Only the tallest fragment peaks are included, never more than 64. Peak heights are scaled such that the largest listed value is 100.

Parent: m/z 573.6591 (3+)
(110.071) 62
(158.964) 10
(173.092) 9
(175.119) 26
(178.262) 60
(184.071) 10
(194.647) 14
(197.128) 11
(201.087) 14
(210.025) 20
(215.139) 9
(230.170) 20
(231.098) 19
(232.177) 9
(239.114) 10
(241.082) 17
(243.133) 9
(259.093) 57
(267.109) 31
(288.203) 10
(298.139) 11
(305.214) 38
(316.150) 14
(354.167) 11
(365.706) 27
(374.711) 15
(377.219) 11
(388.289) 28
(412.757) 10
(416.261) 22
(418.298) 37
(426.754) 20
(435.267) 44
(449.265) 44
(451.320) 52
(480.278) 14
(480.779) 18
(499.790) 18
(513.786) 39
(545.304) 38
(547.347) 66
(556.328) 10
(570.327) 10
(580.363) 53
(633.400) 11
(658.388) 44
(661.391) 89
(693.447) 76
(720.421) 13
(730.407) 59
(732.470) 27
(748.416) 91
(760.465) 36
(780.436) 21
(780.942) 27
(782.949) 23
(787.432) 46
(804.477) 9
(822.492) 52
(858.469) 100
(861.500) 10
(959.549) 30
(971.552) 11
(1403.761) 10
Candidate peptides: {"(+304.21)-LENSLAELEQLR": "very strong, 99%"}
Modified residues: a TMTpro tag on the N-terminus; Elemental formula: C68[13C]7H128N18[15N]2O25; Theoretical neutral mass: 1717.9535 Da; Precursor mass error: +1.1 ppm; Share of listed intensity explained: 29%; Organism: Mus musculus; Neutral mass: 1717.955 Da
Assignments:
(110.071) 62 <unknown>
(158.964) 10 <unknown>
(173.092) 9 <unknown>
(175.119) 26 <y1>
(178.262) 60 <unknown>
(184.071) 10 <unknown>
(194.647) 14 <unknown>
(197.128) 11 <unknown>
(201.087) 14 <unknown>
(210.025) 20 <unknown>
(215.139) 9 <unknown>
(230.170) 20 <unknown>
(231.098) 19 <unknown>
(232.177) 9 <unknown>
(239.114) 10 <unknown>
(241.082) 17 <unknown>
(243.133) 9 <unknown>
(259.093) 57 <unknown>
(267.109) 31 <unknown>
(288.203) 10 <y2>
(298.139) 11 <unknown>
(305.214) 38 <cleaved tag>
(316.150) 14 <unknown>
(354.167) 11 <unknown>
(365.706) 27 <unknown>
(374.711) 15 <unknown>
(377.219) 11 <unknown>
(388.289) 28 <unknown>
(412.757) 10 <unknown>
(416.261) 22 <y3>
(418.298) 37 <b1>
(426.754) 20 <unknown>
(435.267) 44 <unknown>
(449.265) 44 <unknown>
(451.320) 52 <unknown>
(480.278) 14 <unknown>
(480.779) 18 <unknown>
(499.790) 18 <unknown>
(513.786) 39 <unknown>
(545.304) 38 <y4>
(547.347) 66 <unknown>
(556.328) 10 <unknown>
(570.327) 10 <unknown>
(580.363) 53 <unknown>
(633.400) 11 <unknown>
(658.388) 44 <y5>
(661.391) 89 <unknown>
(693.447) 76 <unknown>
(720.421) 13 <a4>
(730.407) 59 <b4-H2O>
(732.470) 27 <unknown>
(748.416) 91 <b4>
(760.465) 36 <unknown>
(780.436) 21 <unknown>
(780.942) 27 <unknown>
(782.949) 23 <unknown>
(787.432) 46 <y6>
(804.477) 9 <unknown>
(822.492) 52 <unknown>
(858.469) 100 <y7>
(861.500) 10 <b5>
(959.549) 30 <unknown>
(971.552) 11 <y8>
(1403.761) 10 <unknown>

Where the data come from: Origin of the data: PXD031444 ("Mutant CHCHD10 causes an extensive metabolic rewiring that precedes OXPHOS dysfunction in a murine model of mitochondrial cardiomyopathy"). Source species: Mus musculus. Recorded for this sample: material: heart. Protease for the digest: trypsin. MS2 spectra: HCD, acquired on Orbitrap Fusion Lumos.